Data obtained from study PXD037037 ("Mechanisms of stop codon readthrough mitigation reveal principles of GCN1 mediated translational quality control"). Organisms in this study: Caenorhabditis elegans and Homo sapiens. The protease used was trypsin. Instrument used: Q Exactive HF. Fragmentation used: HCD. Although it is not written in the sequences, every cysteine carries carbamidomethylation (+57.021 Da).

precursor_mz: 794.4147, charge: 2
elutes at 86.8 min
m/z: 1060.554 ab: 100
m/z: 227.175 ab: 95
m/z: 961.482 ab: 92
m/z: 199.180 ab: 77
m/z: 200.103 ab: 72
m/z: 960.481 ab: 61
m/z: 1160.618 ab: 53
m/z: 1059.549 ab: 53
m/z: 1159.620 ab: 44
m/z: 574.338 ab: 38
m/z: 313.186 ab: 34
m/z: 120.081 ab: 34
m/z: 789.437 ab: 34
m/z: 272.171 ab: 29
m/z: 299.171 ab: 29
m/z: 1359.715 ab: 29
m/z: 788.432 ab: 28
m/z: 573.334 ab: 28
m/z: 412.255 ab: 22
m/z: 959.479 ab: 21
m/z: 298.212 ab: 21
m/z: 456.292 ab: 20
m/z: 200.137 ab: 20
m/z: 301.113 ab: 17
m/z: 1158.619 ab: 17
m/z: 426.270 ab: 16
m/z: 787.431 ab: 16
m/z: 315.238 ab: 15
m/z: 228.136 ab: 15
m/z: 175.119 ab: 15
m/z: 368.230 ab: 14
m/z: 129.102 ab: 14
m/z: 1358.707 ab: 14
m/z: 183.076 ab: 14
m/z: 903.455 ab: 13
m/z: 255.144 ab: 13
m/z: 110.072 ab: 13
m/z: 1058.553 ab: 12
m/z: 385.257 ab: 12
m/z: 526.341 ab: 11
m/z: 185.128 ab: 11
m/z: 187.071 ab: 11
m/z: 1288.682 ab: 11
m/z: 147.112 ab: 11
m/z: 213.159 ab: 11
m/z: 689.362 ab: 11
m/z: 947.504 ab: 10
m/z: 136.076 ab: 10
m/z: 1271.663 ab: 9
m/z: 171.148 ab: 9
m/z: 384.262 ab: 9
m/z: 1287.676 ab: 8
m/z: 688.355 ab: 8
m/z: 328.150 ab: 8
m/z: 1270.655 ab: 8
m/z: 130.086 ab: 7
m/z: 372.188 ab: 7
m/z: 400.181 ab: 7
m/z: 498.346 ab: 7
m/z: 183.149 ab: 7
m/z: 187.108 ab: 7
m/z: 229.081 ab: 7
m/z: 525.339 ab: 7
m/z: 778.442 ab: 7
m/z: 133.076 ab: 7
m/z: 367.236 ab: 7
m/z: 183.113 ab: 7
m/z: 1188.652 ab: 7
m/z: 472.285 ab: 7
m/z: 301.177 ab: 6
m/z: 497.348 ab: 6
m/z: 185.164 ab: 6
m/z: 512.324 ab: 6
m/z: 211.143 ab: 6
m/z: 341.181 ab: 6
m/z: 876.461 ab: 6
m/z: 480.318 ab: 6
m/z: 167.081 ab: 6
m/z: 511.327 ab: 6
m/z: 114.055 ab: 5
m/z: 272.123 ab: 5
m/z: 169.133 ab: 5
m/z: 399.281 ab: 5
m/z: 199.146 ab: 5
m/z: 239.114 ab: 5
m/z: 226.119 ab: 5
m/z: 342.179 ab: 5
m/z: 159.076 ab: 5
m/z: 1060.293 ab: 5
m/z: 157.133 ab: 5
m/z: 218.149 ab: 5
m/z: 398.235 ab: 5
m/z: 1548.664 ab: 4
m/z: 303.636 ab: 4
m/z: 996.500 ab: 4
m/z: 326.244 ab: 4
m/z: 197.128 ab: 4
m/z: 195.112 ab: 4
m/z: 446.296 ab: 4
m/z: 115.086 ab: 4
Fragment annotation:
| m/z | ion |
|---|---|
| 147.112 | y1+ |
| 218.149 | y2+ |
| 789.437 | y7+ |
| 876.461 | y8+ |
| 947.504 | y9+ |
| 1188.652 | y11+ |
| 187.071 | b2+ |
| 301.113 | b3+ |
| 400.181 | b4+ |
| 129.102 | y1-H2O+ |
| 130.086 | y1-NH3+ |
| 200.137 | y2-H2O+ |
| 159.076 | a2+ |
| 372.188 | a4+ |
Candidate: DANVQIASISEELAK - 90%
PTMs: none; Error: -0.2 ppm; Backbone bonds with an ion: 8 of 14; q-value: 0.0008; From protein: Trafficking kinesin-binding protein 1 (TRAK1, Q9UPV9); Location: 258-272; Measured neutral mass: 1586.815 Da; Order not fixed by the main ion series: D1-A2, Q5-I6, I9-L13